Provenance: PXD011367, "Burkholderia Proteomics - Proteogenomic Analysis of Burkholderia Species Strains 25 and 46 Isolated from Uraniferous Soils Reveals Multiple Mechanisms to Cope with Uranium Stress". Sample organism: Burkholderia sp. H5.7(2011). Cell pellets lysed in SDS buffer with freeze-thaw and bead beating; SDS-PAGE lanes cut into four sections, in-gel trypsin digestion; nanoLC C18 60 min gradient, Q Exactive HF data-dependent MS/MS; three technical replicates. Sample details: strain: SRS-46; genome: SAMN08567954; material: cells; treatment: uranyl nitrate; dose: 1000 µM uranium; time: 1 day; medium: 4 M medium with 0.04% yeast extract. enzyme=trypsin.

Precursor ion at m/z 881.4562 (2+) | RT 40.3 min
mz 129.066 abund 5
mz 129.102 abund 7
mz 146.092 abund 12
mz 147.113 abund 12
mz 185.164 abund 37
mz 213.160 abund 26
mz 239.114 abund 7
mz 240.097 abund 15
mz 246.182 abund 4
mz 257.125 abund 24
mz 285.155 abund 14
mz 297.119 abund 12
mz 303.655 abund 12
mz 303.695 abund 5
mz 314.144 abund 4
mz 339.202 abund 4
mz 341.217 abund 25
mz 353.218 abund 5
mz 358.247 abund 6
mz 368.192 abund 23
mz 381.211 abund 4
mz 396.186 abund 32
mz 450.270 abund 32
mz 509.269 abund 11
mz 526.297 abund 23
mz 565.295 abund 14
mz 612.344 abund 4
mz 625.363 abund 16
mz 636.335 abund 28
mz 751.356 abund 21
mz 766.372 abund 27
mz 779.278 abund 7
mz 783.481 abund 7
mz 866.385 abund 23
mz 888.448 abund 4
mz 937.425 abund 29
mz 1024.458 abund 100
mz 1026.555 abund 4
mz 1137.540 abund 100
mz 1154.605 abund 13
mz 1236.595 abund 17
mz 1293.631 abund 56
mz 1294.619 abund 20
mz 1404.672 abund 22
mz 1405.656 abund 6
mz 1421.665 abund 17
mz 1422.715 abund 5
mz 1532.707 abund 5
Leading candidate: LVQQGVISADDADGFVK
Conf.: confident, 99%
Modifications: none; Molecular formula: C77H124N20O27; Monoisotopic mass: 1760.8945 Da; Intensity explained: 77%; Bond coverage: 14 of 16; Observed mass: 1760.898 Da
Fragment assignments:
1137.540 → y11
1024.458 → y10
1293.631 → y13
185.164 → a2
450.270 → y4
937.425 → y9
636.335 → y6
766.372 → y15-H2O++
213.160 → b2
341.217 → b3
257.125 → internal-QQ
526.297 → b5
866.385 → y8
1404.672 → y14-NH3
751.356 → y7
1294.619 → b13-H2O
1236.595 → y12
625.363 → b6
565.295 → y5
285.155 → internal-QGV
147.113 → y1
509.269 → b5-NH3
129.102 → y1-H2O
1532.707 → y15-NH3
246.182 → y2
314.144 → internal-QQG